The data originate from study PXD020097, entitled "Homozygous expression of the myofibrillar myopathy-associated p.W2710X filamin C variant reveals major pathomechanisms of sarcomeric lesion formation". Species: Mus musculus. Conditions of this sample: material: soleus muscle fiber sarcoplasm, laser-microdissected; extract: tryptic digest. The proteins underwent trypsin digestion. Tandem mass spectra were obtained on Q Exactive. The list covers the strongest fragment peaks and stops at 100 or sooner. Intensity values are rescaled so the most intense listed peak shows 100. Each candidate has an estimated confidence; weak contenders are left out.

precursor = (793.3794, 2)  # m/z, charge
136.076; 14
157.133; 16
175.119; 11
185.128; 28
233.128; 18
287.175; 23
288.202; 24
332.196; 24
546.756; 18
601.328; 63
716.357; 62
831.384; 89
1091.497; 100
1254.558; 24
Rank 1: ALFYPYN[Deamidated]DSPELR (very high)
Mods: deamidation on N7 | Theoretical neutral mass: 1584.7460 Da | Precursor mass error: -1.1 ppm | Explained intensity: 88% | Backbone bonds with an ion: 8 of 12 | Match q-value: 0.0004 | Measured neutral mass: 1584.744 Da
Peaks accounted for: {"y1": 175.12, "y2": 288.20, "y5": 601.33, "y6": 716.36, "y7": 831.38, "y9": 1091.50, "y10": 1254.56, "b2": 185.13, "b3": 332.20, "a2": 157.13, "immonium Y": 136.08}